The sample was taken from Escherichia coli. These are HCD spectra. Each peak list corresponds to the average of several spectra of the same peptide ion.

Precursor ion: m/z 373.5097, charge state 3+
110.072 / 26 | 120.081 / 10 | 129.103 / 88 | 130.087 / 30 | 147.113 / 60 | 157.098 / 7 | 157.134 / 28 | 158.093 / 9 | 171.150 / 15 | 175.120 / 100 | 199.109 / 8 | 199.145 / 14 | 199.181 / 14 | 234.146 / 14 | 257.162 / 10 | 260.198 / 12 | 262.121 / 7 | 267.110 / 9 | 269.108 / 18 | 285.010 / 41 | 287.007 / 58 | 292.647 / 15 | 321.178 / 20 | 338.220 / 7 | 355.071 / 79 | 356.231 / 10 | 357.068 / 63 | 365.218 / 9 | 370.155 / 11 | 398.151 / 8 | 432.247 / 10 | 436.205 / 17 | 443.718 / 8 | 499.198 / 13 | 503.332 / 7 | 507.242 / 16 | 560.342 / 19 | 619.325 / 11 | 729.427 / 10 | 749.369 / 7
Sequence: TMHEIADSSK (99%)
PTMs: none | Explained intensity: 35% | Organism: Escherichia coli | Order not fixed by the main ion series: T1-M2
Ions assigned:
m/z 147.113: y1
m/z 234.146: y2
m/z 321.178: y3
m/z 436.205: y4
m/z 507.242: y5
m/z 749.369: y7
m/z 443.718: y8++
m/z 370.155: b3
m/z 499.198: b4
m/z 129.103: y1-H2O
m/z 130.087: y1-NH3
m/z 398.151: internal MHE
m/z 110.072: imm. H